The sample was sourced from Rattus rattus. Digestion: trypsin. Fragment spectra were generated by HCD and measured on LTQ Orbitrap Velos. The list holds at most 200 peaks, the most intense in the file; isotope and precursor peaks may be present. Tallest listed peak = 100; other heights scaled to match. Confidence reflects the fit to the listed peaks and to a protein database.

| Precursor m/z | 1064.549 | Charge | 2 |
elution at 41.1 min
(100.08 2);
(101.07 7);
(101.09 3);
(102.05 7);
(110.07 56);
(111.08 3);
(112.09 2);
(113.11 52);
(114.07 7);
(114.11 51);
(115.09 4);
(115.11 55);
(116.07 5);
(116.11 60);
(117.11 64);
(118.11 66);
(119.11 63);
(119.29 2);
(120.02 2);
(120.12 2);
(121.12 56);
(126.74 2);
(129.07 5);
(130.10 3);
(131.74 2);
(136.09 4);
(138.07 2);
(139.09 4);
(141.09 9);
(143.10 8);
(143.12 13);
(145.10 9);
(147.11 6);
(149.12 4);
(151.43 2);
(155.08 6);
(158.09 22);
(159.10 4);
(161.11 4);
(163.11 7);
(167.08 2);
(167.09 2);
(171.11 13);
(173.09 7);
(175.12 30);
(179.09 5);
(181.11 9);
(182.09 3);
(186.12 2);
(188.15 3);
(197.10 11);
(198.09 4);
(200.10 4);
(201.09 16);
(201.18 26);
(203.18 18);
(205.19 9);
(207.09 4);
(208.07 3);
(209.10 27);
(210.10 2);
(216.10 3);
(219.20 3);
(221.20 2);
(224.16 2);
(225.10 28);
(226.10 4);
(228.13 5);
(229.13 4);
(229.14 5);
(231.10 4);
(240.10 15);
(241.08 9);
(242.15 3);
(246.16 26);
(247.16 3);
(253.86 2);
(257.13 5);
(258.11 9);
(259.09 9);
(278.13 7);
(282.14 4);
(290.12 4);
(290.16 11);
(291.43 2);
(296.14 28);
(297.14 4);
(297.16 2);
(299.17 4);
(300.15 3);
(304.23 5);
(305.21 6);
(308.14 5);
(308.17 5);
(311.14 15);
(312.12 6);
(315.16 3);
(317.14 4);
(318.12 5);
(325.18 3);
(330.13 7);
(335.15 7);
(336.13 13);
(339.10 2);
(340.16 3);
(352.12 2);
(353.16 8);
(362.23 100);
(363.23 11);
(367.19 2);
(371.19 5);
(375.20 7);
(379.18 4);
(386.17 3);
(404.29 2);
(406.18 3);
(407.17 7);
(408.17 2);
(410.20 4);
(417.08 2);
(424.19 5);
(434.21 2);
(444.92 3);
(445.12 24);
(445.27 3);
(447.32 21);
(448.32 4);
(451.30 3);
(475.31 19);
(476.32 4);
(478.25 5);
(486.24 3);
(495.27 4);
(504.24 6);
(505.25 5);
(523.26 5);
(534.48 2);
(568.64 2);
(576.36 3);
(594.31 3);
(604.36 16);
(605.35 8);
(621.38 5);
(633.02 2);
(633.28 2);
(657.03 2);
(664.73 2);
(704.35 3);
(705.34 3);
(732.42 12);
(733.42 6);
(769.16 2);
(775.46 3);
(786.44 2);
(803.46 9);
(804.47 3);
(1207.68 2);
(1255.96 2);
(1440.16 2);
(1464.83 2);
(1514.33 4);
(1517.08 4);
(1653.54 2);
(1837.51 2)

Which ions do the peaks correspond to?
175.12: y1 +R, 246.16: y2 +A, 375.20: y3 +E, 504.24: y4 +E, 633.28: y5 +E, 362.23: b1 +(itraq8)-G, 475.31: b2 +I, 604.36: b3 +E, 732.42: b4 +Q, 803.46: b5 +A, 158.09: y1-NH3, 229.13: y2-NH3, 486.24: y4-H2O, 786.44: b5-NH3, 447.32: a2, 576.36: a3, 775.46: a5, 242.15: int AVA, 278.13: int SHA-H2O, 282.14: int VAE-H2O, 296.14: int SHA, 297.16: int VQS-H2O, 299.17: int QAV, 300.15: int VAE, 308.17: int HAV, 312.12: int AEE-H2O, 315.16: int VQS, 330.13: int AEE, 335.15: int QSH-H2O, 353.16: int QSH, 371.19: int IEQ, 424.19: int QSHA, 101.07: immonium Q, 102.05: immonium E, 110.07: immonium H, 112.09: immonium R-NH3, 305.21: whole tag, 113.11: reporter ion, 114.11: reporter ion, 115.11: reporter ion, 116.11: reporter ion, 117.11: reporter ion, 118.11: reporter ion, 119.11: reporter ion, 120.12: reporter ion, 121.12: reporter ion, 111.08: immonium H 13C, 247.16: y2 13C, 297.14: int SHA 13C, 363.23: b1 13C, 448.32: a2 13C, 476.32: b2 13C, 605.35: b3 13C, 733.42: b4 13C, 804.47: b5 13C

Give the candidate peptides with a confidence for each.
(itraq8)-GIEQAVQSHAVAEEEAR, probability 99%

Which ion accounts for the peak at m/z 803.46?
You are looking at b5 at m/z 803.46, which corresponds to the first 5 residues (GIEQA), charge 1+.

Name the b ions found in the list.
b1, b2, b3, b4 and b5.